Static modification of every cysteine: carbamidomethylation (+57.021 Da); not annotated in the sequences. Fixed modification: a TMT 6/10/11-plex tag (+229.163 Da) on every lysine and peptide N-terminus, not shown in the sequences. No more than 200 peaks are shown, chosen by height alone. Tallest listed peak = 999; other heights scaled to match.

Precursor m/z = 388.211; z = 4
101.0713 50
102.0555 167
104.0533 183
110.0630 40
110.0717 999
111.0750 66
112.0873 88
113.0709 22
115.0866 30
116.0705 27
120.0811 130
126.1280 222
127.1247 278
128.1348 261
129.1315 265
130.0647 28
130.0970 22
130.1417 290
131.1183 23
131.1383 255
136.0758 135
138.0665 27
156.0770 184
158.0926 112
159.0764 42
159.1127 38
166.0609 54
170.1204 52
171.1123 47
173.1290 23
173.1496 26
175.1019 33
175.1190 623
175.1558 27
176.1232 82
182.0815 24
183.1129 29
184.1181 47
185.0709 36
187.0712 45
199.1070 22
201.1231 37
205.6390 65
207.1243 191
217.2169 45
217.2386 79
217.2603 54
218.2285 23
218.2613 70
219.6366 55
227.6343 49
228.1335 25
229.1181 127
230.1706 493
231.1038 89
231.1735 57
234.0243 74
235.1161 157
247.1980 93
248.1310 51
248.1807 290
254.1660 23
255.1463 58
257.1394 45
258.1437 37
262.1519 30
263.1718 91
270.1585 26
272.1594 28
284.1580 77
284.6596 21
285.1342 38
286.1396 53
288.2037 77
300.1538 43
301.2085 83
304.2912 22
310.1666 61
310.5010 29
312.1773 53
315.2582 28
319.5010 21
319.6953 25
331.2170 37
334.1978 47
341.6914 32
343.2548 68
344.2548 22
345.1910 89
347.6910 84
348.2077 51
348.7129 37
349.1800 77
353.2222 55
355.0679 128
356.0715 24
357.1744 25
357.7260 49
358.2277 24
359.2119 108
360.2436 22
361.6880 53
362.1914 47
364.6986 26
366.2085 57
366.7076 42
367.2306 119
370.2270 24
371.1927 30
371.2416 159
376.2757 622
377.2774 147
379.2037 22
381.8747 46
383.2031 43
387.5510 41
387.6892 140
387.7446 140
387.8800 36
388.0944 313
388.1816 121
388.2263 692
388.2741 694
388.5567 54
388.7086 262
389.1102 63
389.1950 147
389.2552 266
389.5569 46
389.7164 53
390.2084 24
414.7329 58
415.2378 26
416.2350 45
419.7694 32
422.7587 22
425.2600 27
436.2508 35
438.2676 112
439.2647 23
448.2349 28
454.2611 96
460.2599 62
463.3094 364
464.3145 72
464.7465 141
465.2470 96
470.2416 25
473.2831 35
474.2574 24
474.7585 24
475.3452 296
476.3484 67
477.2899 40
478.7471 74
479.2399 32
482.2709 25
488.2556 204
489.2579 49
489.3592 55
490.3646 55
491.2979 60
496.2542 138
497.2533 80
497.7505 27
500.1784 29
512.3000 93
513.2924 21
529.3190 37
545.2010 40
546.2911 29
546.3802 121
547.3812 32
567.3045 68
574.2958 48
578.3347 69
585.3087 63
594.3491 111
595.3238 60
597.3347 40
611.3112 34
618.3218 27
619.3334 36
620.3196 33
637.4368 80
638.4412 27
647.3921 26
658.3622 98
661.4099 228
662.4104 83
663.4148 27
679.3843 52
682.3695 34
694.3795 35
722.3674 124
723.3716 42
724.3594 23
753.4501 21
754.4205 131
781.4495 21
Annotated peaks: y1 +K at 376.2757 | y2 +S at 463.3094 | y3 +M at 594.3491 | y4++ +H at 366.2085 | y5++ +P at 414.7329 | b1 +E at 359.2119 | b2 +E at 488.2556 | b3 +P at 585.3087 | b4 +H at 722.3674 | b4++ at 361.6880 | b6++ +PH at 478.7471 | b6+++ at 319.5010 | y6-H2O++ at 474.2574 | b2-H2O at 470.2416 | b3-H2O at 567.3045 | a1 at 331.2170 | a2 at 460.2599 | E immonium at 102.0555 | M immonium at 104.0533 | H immonium at 110.0717 | intact tag at 230.1706 | tag reporter at 126.1280 | tag reporter at 127.1247 | tag reporter at 128.1348 | tag reporter at 129.1315 | tag reporter at 130.1417 | tag reporter at 131.1383 | H immonium iso1 at 111.0750 | intact tag iso1 at 231.1735 | b4++ iso1 at 362.1914 | y4++ iso1 at 366.7076 | y1 iso1 at 377.2774 | y5++ iso1 at 415.2378 | y2 iso1 at 464.3145 | y6-H2O++ iso1 at 474.7585 | b2 iso1 at 489.2579 | b4 iso1 at 723.3716
Top candidate: EEPHPHMSK
Reliability: 0.99
Mods: only the fixed ones | Calculated mass: 1548.8124 Da | Cleavages seen: 8 of 8 | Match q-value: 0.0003

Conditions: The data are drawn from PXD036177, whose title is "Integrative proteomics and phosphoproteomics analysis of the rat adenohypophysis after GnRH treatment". The sample analysed here came from Rattus norvegicus. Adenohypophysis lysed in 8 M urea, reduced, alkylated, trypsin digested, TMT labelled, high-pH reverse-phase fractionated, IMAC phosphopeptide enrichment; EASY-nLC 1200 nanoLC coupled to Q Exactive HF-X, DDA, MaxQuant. The sample: material: adenohypophysis; multiplexed conditions: negative control and GnRH (gonadorelin) treated. Cleavage enzyme: trypsin. Fragmentation by HCD.